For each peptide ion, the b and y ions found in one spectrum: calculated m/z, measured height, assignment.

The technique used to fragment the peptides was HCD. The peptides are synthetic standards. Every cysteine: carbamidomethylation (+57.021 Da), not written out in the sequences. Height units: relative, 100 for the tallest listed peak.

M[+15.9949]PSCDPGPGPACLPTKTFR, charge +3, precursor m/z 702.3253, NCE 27
(175.119) 3 <y1>; (245.095) 11 <b2>; (322.187) 1 <y2>;
(332.127) 3 <b3>; (375.219) 12 <y6²⁺>; (423.235) 4 <y3>;
(431.761) 3 <y7²⁺>; (492.158) 2 <b4>; (511.776) 3 <y8²⁺>;
(547.295) 1 <y9²⁺>; (551.330) 2 <y4>; (595.821) 17 <y10²⁺>;
(607.185) 13 <b5>; (624.332) 3 <y11²⁺>; (652.378) 4 <y5>;
(672.858) 30 <y12²⁺>; (701.369) 17 <y13²⁺>; (749.430) 51 <y6>;
(749.895) 100 <y14²⁺>; (761.259) 10 <b7>; (807.409) 11 <y15²⁺>;
(862.515) 7 <y7>; (887.424) 8 <y16²⁺>; (915.333) 12 <b9>;
(930.940) 13 <y17²⁺>; (979.467) 7 <y18²⁺>; (1022.545) 10 <y8>;
(1083.423) 3 <b11>; (1093.582) 4 <y9>; (1190.635) 5 <y10>;
(1243.454) 2 <b12>; (1247.656) 3 <y11>; (1344.709) 1 <y12>;
(1356.538) 1 <b13>

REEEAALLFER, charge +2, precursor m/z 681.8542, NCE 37
(175.119) 100 <y1>; (286.151) 9 <b2>; (304.162) 8 <y2>;
(308.140) 1 <b5²⁺>; (339.203) 1 <y5²⁺>; (343.659) 3 <b6²⁺>;
(400.201) 2 <b7²⁺>; (415.194) 12 <b3>; (451.230) 8 <y3>;
(456.743) 1 <b8²⁺>; (530.277) 1 <b9²⁺>; (544.236) 11 <b4>;
(564.314) 8 <y4>; (615.273) 8 <b5>; (677.398) 7 <y5>;
(686.310) 33 <b6>; (748.435) 9 <y6>; (799.394) 41 <b7>;
(819.472) 18 <y7>; (912.479) 26 <b8>; (948.515) 12 <y8>;
(1059.547) 9 <b9>; (1077.557) 14 <y9>; (1188.589) 12 <b10>;
(1206.600) 16 <y10>

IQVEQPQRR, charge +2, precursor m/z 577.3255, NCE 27
(175.119) 56 <y1>; (242.150) 91 <b2>; (341.218) 27 <b3>;
(342.699) 100 <y5²⁺>; (407.220) 7 <y6²⁺>; (456.754) 22 <y7²⁺>;
(470.261) 20 <b4>; (520.783) 33 <y8²⁺>; (556.331) 42 <y4>;
(598.320) 12 <b5>; (684.390) 19 <y5>; (813.433) 8 <y6>;
(912.501) 17 <y7>; (979.532) 40 <b8>

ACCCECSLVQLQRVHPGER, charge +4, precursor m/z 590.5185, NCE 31
(175.119) 23 <y1>; (199.103) 7 <y5³⁺>; (229.622) 13 <y4²⁺>;
(232.075) 33 <b2>; (392.106) 6 <b3>; (407.227) 5 <y10³⁺>;
(425.736) 4 <y7²⁺>; (440.249) 10 <y11³⁺>; (458.236) 28 <y4>;
(489.765) 13 <y8²⁺>; (546.307) 39 <y9²⁺>; (552.136) 5 <b4>;
(560.298) 10 <y14³⁺>; (595.295) 6 <y5>; (610.336) 100 <y10²⁺>;
(656.656) 13 <y16³⁺>; (659.871) 98 <y11²⁺>; (681.179) 6 <b5>;
(694.363) 6 <y6>; (710.000) 42 <y17³⁺>; (716.413) 32 <y12²⁺>;
(759.929) 59 <y13²⁺>; (839.944) 58 <y14²⁺>; (904.465) 42 <y15²⁺>;
(928.242) 4 <b7>; (984.481) 9 <y16²⁺>

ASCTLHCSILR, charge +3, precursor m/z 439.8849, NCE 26
(159.076) 17 <b2>; (175.119) 8 <y1>; (288.203) 5 <y2>;
(324.679) 2 <y5²⁺>; (393.208) 36 <y6²⁺>; (401.287) 3 <y3>;
(449.750) 17 <y7²⁺>; (488.319) 12 <y4>; (500.274) 35 <y8²⁺>;
(572.268) 8 <b10²⁺>; (580.289) 100 <y9²⁺>; (623.805) 83 <y10²⁺>;
(648.350) 37 <y5>; (785.409) 30 <y6>; (898.493) 10 <y7>;
(999.540) 6 <y8>

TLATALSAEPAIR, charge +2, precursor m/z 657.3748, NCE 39
(175.119) 37 <y1>; (215.139) 100 <b2>; (286.176) 29 <b3>;
(288.203) 4 <y2>; (359.240) 3 <y3>; (387.224) 6 <b4>;
(428.748) 1 <y8²⁺>; (456.293) 81 <y4>; (458.261) 3 <b5>;
(550.309) 1 <y11²⁺>; (571.345) 1 <b6>; (585.336) 9 <y5>;
(656.373) 19 <y6>; (743.405) 53 <y7>; (856.489) 35 <y8>;
(927.526) 22 <y9>; (1028.573) 19 <y10>; (1099.611) 22 <y11>;
(1212.695) 1 <y12>

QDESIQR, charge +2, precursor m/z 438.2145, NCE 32
(175.119) 78 <y1>; (303.178) 98 <y2>; (416.262) 52 <y3>;
(503.294) 100 <y4>; (632.336) 80 <y5>; (747.363) 38 <y6>

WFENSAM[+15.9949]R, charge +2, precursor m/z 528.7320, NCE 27
(175.119) 6 <y1>; (322.154) 6 <y2>; (334.155) 26 <b2>;
(362.158) 1 <y6²⁺>; (393.191) 10 <y3>; (435.692) 4 <y7²⁺>;
(463.198) 8 <b3>; (480.223) 14 <y4>; (577.241) 5 <b4>;
(594.266) 33 <y5>; (664.273) 1 <b5>; (723.309) 100 <y6>;
(735.310) 1 <b6>; (870.377) 44 <y7>

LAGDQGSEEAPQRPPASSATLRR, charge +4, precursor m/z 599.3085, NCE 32
(175.119) 9 <y1>; (185.128) 29 <b2>; (242.150) 9 <b3>;
(357.177) 8 <b4>; (479.608) 10 <y13³⁺>; (485.235) 3 <b5>;
(503.287) 21 <y14³⁺>; (528.301) 12 <y10²⁺>; (546.301) 11 <y15³⁺>;
(589.315) 12 <y16³⁺>; (618.326) 29 <y17³⁺>; (637.333) 88 <y18³⁺>;
(680.019) 37 <y19³⁺>; (718.361) 21 <y20³⁺>; (718.908) 26 <y13²⁺>;
(737.368) 100 <y21³⁺>; (754.426) 13 <y14²⁺>; (761.047) 46 <y22³⁺>;
(818.948) 8 <y15²⁺>; (883.469) 6 <y16²⁺>; (926.985) 5 <y17²⁺>

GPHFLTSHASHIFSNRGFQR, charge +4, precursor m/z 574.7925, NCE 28
(155.081) 15 <b2>; (175.119) 18 <y1>; (292.140) 36 <b3>;
(439.219) 36 <b8²⁺>; (450.234) 15 <y11³⁺>; (473.913) 23 <y12³⁺>;
(474.738) 22 <b9²⁺>; (506.260) 31 <y8²⁺>; (507.253) 14 <b14³⁺>;
(507.267) 14 <y4>; (518.254) 7 <b10²⁺>; (519.599) 25 <y13³⁺>;
(548.610) 8 <y14³⁺>; (552.293) 5 <b5>; (562.802) 31 <y9²⁺>;
(582.292) 26 <y15³⁺>; (619.987) 46 <y16³⁺>; (631.331) 37 <y10²⁺>;
(643.325) 5 <b12²⁺>; (669.010) 100 <y17³⁺>; (674.847) 81 <y11²⁺>;
(710.366) 74 <y12²⁺>; (714.696) 39 <y18³⁺>; (740.373) 16 <b7>;
(778.895) 8 <y13²⁺>; (822.411) 12 <y14²⁺>; (872.935) 13 <y15²⁺>;
(929.477) 11 <y16²⁺>

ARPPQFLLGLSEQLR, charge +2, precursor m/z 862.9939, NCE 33
(175.119) 33 <y1>; (228.146) 53 <b2>; (288.203) 4 <y2>;
(405.735) 1 <b7²⁺>; (416.262) 20 <y3>; (462.277) 1 <b8²⁺>;
(490.787) 2 <b9²⁺>; (545.304) 2 <y4>; (547.329) 2 <b10²⁺>;
(550.310) 3 <b5>; (590.846) 1 <b11²⁺>; (632.336) 5 <y5>;
(652.372) 1 <y11²⁺>; (655.367) 2 <b12²⁺>; (697.378) 4 <b6>;
(700.898) 7 <y12²⁺>; (719.396) 2 <b13²⁺>; (745.420) 2 <y6>;
(749.425) 100 <y13²⁺>; (775.938) 1 <b14²⁺>; (802.442) 13 <y7>;
(810.462) 7 <b7>; (827.475) 3 <y14²⁺>; (915.526) 10 <y8>;
(923.546) 9 <b8>; (980.568) 5 <b9>; (1028.610) 8 <y9>;
(1093.652) 8 <b10>; (1175.678) 8 <y10>; (1180.684) 3 <b11>;
(1303.737) 2 <y11>; (1309.726) 16 <b12>; (1400.790) 8 <y12>;
(1437.785) 7 <b13>; (1497.842) 61 <y13>; (1550.869) 8 <b14>

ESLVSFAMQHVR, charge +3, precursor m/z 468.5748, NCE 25
(175.119) 4 <y1>; (206.127) 1 <y3²⁺>; (217.082) 4 <b2>;
(270.156) 1 <y4²⁺>; (274.187) 3 <y2>; (330.166) 2 <b3>;
(335.676) 4 <y5²⁺>; (371.195) 14 <y6²⁺>; (411.246) 6 <y3>;
(429.234) 1 <b4>; (444.729) 21 <y7²⁺>; (488.245) 100 <y8²⁺>;
(516.266) 1 <b5>; (537.779) 30 <y9²⁺>; (539.305) 9 <y4>;
(594.321) 8 <y10²⁺>; (637.837) 3 <y11²⁺>; (670.345) 12 <y5>;
(741.382) 17 <y6>; (888.451) 3 <y7>; (975.483) 4 <y8>;
(1074.551) 1 <y9>

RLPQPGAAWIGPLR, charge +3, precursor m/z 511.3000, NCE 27
(175.119) 6 <y1>; (193.132) 1 <y3²⁺>; (248.156) 3 <b4²⁺>;
(270.192) 4 <b2>; (278.184) 3 <y5²⁺>; (288.203) 2 <y2>;
(296.682) 4 <b5²⁺>; (325.193) 15 <b6²⁺>; (360.711) 18 <b7²⁺>;
(371.224) 3 <y6²⁺>; (385.256) 14 <y3>; (396.230) 17 <b8²⁺>;
(442.277) 100 <y4>; (489.269) 20 <b9²⁺>; (495.304) 40 <b4>;
(519.298) 13 <y10²⁺>; (545.811) 4 <b10²⁺>; (555.361) 64 <y5>;
(574.322) 3 <b11²⁺>; (649.378) 14 <b6>; (720.415) 24 <b7>;
(741.441) 32 <y6>; (791.452) 56 <b8>; (812.478) 18 <y7>;
(883.515) 7 <y8>; (940.536) 5 <y9>; (977.532) 25 <b9>;
(1037.589) 5 <y10>

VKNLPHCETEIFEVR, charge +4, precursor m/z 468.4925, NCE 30
(175.119) 16 <y1>; (228.171) 8 <b2>; (274.187) 44 <y2>;
(275.653) 14 <y4²⁺>; (332.195) 2 <y5²⁺>; (342.214) 4 <b3>;
(403.230) 54 <y3>; (425.224) 1 <b7²⁺>; (455.298) 6 <b4>;
(489.745) 5 <b8²⁺>; (490.247) 3 <b12³⁺>; (540.269) 10 <b9²⁺>;
(550.298) 100 <y4>; (591.298) 5 <y14³⁺>; (604.790) 31 <b10²⁺>;
(661.332) 4 <b11²⁺>; (663.382) 12 <y5>; (689.409) 3 <b6>;
(978.483) 1 <b8>; (1079.530) 1 <b9>; (1208.573) 5 <b10>